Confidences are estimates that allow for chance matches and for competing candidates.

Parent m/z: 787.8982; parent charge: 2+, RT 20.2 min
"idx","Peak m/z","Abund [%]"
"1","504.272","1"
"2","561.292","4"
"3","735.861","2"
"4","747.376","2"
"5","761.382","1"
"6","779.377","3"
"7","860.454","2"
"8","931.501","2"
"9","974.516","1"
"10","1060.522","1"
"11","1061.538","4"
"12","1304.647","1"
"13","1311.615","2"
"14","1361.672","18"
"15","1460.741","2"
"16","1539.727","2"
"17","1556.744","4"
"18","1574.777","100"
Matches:
#1 NVGGSVSNLWGGGDKK (prob. 0.99)
Mods: none | Chemical formula: C67H107N21O23 | Monoisotopic mass: 1573.7849 Da | Share of listed intensity explained: 90% | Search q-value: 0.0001 | From protein: Uncharacterized protein (PDIGIT_LOCUS6112, A0A9W4UBB2) | Taxon: Periconia digitata
Assignments: 504.27 = y5; 561.29 = y6; 747.38 = y7; 779.38 = precursor-NH3^2; 860.45 = y8; 974.52 = y9; 1061.54 = y10; 1304.65 = y13; 1361.67 = y14; 1460.74 = y15; 1574.78 = precursor

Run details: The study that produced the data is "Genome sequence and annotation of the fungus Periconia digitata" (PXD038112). Species sampled: Periconia digitata. Proteomic data were generated to support genome annotation of the fungus Periconia digitata, grown in several liquid media. Mycelium proteins were extracted sequentially with different buffers and analysed by LC-MS/MS. Experimental condition: strain: Y3 (CNCM I-4278); material: mycelium. Proteins were cut into peptides with trypsin. The peptides were measured on timsTOF Pro.